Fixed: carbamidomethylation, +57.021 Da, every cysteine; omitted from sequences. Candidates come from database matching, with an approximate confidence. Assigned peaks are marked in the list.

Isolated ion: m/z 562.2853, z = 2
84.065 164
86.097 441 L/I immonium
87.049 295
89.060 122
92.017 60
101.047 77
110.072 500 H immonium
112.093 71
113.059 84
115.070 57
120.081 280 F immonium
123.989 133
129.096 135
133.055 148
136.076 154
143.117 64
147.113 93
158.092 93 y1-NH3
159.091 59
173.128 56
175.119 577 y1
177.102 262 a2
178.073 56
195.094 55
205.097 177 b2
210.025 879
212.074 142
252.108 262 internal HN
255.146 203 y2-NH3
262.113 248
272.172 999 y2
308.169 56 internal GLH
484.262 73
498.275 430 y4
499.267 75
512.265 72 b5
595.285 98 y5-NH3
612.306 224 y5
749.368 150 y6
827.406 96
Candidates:
1) GFGLHNPEPR (0.99)
Bond coverage: 6 of 9
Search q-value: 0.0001
From protein: Inactive dipeptidyl peptidase 10 (Dpp10, Q6NXK7)
Species: Mus musculus
Measured neutral mass: 1122.556 Da
Order not shown by the fragments: G1-F2, G3-L4, P7-E8

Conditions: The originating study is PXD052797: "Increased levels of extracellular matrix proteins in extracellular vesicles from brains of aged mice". The biological source of the sample is Mus musculus. Recorded for this sample: strain: C57BL/6J; material: brain extracellular vesicles. The digesting enzyme was trypsin. Note that the instrument was Q Exactive HF.